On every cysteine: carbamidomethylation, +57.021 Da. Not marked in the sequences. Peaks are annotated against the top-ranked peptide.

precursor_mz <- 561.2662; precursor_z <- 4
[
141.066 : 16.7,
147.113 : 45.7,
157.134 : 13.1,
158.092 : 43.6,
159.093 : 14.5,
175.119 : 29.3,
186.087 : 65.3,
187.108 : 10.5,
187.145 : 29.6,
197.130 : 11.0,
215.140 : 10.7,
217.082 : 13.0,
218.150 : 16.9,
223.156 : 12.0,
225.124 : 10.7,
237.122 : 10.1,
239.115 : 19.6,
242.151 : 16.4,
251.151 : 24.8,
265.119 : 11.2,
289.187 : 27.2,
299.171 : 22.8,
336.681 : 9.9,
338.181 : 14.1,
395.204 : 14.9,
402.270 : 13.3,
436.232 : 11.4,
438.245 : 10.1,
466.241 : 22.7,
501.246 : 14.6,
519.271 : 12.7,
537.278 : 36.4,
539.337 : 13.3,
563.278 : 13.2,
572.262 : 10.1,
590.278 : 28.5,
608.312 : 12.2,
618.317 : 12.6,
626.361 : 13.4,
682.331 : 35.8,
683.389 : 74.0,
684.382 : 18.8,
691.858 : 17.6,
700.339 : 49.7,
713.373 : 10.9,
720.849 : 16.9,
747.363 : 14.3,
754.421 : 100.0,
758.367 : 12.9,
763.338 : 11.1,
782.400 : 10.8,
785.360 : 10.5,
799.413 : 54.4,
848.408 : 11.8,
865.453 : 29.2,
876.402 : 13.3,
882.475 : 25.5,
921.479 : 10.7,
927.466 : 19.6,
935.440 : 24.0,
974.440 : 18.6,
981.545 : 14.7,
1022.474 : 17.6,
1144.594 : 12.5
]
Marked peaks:
- y1-NH3, 158.092
- y1, 175.119
- b6-H2O, 572.262
- b6, 590.278
- y5, 618.317
- y6, 747.363
- b8, 758.367
- y7, 848.408
- y8, 935.440
- b10, 974.440
- y9, 1022.474
Proposed sequence: KGSSETPATDVFSSTEEGEKR (prob. 0.90)
Monoisotopic mass: 2241.0397 Da | Share of listed intensity explained: 16% | Precursor neutral mass: 2241.036 Da
Likely co-fragmented peptide: NAIHTYVQAGSHIAAK (3+), giving y1 147.113, b2 186.087, y2 218.150, y3 289.187, b3 299.171, y4 402.270, b4 436.232, b5 537.278, y6 626.361, b6 700.339, y8 754.421, b7 799.413, y9 882.475, b8 927.466, y10 981.545

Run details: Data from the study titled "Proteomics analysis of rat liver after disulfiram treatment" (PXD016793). The sample was prepared from Rattus norvegicus. Recorded for this sample: strain: Sprague-Dawley; material: liver; treatment: disulfiram; dose: 100 mg/kg body weight; medium: standard diet; time: 12 weeks. Protein cleavage by trypsin. Instrument = Q Exactive; fragmentation = HCD.